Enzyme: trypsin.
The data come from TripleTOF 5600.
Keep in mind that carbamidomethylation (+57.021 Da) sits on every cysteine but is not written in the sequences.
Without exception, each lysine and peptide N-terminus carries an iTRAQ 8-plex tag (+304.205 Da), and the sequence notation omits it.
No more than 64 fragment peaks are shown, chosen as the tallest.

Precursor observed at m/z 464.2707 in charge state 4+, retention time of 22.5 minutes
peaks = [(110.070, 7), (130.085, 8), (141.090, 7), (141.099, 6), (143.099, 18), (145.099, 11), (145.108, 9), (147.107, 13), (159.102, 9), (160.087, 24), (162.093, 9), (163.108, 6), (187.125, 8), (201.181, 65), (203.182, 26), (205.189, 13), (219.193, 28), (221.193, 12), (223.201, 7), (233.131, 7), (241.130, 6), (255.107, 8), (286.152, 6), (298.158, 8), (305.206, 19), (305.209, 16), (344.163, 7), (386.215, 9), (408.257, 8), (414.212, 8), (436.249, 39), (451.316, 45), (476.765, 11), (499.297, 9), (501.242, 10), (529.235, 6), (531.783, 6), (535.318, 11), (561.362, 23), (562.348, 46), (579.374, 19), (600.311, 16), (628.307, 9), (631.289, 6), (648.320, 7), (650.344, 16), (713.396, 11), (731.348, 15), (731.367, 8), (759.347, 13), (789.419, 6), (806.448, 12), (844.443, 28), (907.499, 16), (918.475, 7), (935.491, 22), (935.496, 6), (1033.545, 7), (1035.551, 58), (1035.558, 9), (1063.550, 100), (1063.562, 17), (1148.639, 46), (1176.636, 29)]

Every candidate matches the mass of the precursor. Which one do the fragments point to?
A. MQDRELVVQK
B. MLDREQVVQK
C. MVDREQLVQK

C, sequence MVDREQLVQK.

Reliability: very strong
Annotated peaks: 451.316 y1, 579.374 y2, 436.249 b1, 535.318 b2, 650.344 b3, 806.448 b4, 935.491 b5, 1063.550 b6, 1176.636 b7, 561.362 y2-H2O, 562.348 y2-NH3, 789.419 b4-NH3, 918.475 b5-NH3, 408.257 a1, 907.499 a5, 1035.551 a6, 1148.639 a7, 529.235 internal DREQ, 305.209 whole tag